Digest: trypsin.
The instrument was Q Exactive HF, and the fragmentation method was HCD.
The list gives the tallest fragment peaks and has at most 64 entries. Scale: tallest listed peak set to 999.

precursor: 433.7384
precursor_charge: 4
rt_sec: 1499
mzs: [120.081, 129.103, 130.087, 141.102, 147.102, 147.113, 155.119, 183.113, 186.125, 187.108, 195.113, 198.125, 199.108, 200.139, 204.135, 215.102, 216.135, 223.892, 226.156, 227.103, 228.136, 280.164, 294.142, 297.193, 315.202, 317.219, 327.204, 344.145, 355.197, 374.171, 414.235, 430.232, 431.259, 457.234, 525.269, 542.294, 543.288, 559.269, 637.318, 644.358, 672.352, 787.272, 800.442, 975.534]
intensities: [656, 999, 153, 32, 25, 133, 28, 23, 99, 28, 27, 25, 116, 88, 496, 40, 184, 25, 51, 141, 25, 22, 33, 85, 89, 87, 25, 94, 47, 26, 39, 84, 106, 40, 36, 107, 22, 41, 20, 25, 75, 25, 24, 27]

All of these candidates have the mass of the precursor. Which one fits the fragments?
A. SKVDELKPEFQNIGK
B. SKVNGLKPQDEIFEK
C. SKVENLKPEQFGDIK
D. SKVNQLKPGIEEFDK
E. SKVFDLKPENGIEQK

Candidate A. Looking at matched b and y ions, we get 11 for A, 3 for B, 4 for C, 3 for D and 3 for E.

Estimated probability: 0.99
What each peak is: {"imm. F": 120.081, "y1-H2O": 129.103, "y1-NH3": 130.087, "y1": 147.113, "y2-H2O": 186.125, "y2-NH3": 187.108, "b2-H2O": 198.125, "b2-NH3": 199.108, "int(NI-CO)": 200.139, "y2": 204.135, "int(VD)": 215.102, "b2": 216.135, "int(KP)": 226.156, "int(PE)": 227.103, "int(NI)": 228.136, "y5++": 280.164, "b3-H2O": 297.193, "b3": 315.202, "y3": 317.219, "int(VDE)": 344.145, "int(KPE)": 355.197, "int(PEF)": 374.171, "y4-NH3": 414.235, "b4": 430.232, "y4": 431.259, "y5-NH3": 542.294, "b5": 559.269, "a6": 644.358, "b6": 672.352, "b7": 800.442}